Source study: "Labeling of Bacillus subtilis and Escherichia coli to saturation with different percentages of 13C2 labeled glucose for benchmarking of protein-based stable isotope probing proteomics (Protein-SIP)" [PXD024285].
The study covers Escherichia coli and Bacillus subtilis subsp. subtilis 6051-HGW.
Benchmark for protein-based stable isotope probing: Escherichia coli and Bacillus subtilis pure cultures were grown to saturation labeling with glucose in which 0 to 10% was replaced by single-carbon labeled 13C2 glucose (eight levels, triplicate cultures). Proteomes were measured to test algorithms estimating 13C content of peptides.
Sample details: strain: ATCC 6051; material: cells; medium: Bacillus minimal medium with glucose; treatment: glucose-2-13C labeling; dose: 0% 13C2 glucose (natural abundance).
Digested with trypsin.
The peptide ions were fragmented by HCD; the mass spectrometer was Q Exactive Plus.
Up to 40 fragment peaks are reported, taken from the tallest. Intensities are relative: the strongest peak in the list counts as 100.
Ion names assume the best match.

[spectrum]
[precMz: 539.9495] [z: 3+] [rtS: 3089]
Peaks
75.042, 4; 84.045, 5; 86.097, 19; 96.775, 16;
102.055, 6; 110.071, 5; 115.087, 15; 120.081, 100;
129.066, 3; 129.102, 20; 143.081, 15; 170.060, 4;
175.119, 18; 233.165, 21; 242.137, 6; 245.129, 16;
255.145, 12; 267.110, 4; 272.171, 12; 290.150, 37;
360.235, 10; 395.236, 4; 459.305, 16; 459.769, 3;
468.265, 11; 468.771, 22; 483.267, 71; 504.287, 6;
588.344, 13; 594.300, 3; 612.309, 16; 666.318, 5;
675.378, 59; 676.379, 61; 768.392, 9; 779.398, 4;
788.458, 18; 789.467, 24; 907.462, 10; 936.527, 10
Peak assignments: 175.119 y1 +R | 272.171 y2 +P | 483.267 y4 +PN | 242.137 y4^2+ | 612.309 y5 +E | 768.392 y7 +GV | 129.066 b2 +AG | 666.318 b7 | 779.398 b8 +L | 907.462 b10 +AG | 255.145 y2-17 | 594.300 y5-18 | 84.045 E-18 immonium | 86.097 L/I immonium | 102.055 E immonium | 110.071 H immonium
Peptide matches:
1. AGATVHELAGVEPNPR: almost certain
Mods: none
Elemental formula: C69H112N22O23
Theoretical neutral mass: 1616.8271 Da
Precursor error: -0.2 ppm
Intensity explained: 29%
Bonds covered: 9 of 15
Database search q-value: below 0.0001
Protein: Probable NADH-dependent butanol dehydrogenase 1 (yugJ, O05239)
Protein positions: 58-73
Taxon: Bacillus subtilis
Observed mass: 1616.827 Da
Order taken from the database: A1-G2, A3-E7, P13-N14
Probably mixed in: AAFLSEVGKR/2 at m/z 539.31, with 143.081 b2 | 290.150 b3 | 360.235 y3 | 459.305 y4 | 588.344 y5 | 675.378 y6 | 788.458 y7